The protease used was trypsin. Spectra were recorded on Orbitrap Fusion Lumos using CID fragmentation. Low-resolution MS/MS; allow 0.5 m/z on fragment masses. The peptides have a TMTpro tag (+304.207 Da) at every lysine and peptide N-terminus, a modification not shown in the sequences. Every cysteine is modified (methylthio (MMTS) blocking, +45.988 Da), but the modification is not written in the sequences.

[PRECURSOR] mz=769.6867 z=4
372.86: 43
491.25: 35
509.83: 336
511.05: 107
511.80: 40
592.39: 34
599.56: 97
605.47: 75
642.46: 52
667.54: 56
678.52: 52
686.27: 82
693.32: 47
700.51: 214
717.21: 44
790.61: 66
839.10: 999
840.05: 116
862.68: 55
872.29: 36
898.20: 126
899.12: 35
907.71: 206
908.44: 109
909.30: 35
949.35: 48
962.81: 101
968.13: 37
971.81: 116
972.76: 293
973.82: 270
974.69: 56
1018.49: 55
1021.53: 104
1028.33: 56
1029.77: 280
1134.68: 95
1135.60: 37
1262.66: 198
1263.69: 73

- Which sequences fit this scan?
  WTTSQLLQHPFVTVDSNKPIR
Assignment confidence: very strong

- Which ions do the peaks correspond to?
  1018.49 y6
509.83 y6^2
667.54 y9^2
717.21 y10^2
790.61 y11^2
839.10 y12^2
907.71 y13^2
605.47 y13^3
1028.33 y15^2
491.25 b1
592.39 b2
693.32 b3
908.44 b5
1021.53 b6
1134.68 b7
1262.66 b8
700.51 b9^2
872.29 b12^2
1029.77 b15^2
898.20 b18^3
971.81 y14^2 or b14^2
909.30 b5+i
1135.60 b7+i
1263.69 b8+i

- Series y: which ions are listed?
  y6, y9, y10, y11, y12, y13 and y15.

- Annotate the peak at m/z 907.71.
  You are looking at y13^2 at m/z 907.71, which corresponds to the last 13 residues (HPFVTVDSNKPIR), charge 2+.